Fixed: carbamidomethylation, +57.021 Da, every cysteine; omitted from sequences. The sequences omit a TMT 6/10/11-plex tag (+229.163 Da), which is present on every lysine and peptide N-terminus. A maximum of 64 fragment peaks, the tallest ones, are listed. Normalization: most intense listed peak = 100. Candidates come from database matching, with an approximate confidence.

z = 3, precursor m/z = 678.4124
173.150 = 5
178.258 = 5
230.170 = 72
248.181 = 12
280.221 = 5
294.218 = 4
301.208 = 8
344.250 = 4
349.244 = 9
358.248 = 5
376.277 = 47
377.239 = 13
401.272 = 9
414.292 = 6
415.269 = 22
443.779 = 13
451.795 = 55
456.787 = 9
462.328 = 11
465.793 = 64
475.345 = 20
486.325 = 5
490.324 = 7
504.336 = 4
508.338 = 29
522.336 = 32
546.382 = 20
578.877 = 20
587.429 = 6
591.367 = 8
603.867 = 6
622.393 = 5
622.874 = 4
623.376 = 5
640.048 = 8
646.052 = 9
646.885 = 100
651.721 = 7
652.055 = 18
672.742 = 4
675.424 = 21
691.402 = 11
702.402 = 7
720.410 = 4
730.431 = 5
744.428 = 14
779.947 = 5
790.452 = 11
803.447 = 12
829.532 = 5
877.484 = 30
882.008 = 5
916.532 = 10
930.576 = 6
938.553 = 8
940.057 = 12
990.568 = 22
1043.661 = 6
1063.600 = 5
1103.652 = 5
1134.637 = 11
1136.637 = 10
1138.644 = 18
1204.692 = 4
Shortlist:
  KQNTILSDEAVK (very strong)
PTMs: only the fixed ones
Chemical formula: C81[13C]12H160N19[15N]3O27
Precursor mass error: +0.8 ppm
Share of listed intensity explained: 50%
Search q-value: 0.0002
Measured neutral mass: 2032.215 Da
Order not shown by the fragments: none
Ions assigned:
230.170,intact tag
294.218,b1²⁺
349.244,b2-H2O²⁺
358.248,b2²⁺
376.277,y1
415.269,b3²⁺
456.787,b4-H2O²⁺
465.793,b4²⁺
475.345,y2
522.336,b5²⁺
546.382,y3
578.877,b6²⁺
587.429,b1
622.393,b7²⁺
672.742,precursor-NH3³⁺
675.424,y4
744.428,b9²⁺
779.947,b10²⁺
790.452,y5
829.532,b3
877.484,y6
930.576,b4
990.568,y7
1043.661,b5
1103.652,y8
1204.692,y9

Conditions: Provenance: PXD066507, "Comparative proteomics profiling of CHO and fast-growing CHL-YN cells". Taxonomy: Cricetulus griseus. The proteins were cleaved with trypsin. Instrument = Orbitrap Fusion Lumos; fragmentation = HCD.